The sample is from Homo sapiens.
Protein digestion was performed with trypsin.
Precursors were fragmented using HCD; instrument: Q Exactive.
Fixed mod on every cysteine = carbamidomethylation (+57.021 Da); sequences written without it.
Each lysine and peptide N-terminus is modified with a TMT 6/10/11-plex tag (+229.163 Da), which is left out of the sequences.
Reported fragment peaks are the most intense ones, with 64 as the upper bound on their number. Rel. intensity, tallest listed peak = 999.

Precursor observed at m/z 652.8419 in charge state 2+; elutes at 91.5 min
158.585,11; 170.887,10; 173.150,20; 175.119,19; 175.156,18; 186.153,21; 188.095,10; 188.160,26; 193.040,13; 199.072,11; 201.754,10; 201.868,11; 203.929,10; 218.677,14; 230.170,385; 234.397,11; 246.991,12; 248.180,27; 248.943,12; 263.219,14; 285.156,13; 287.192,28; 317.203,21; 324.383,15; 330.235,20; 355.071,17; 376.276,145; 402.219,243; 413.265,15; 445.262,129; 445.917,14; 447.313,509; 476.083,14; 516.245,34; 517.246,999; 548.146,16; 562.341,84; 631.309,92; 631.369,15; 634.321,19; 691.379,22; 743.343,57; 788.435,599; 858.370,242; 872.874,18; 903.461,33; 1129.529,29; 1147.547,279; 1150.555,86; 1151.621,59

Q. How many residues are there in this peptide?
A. Residues: 8.

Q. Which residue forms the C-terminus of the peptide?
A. Lysine, written K.

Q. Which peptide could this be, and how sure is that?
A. GDDPEDAK (confidence 99%)

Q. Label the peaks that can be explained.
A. cleaved tag at 230.170; b(1) at 287.192; y(1) at 376.276; b(2) at 402.219; y(2) at 447.313; b(3) at 517.246; y(3) at 562.341; y(4) at 691.379; b(5) at 743.343; y(5) at 788.435; b(6) at 858.370; y(6) at 903.461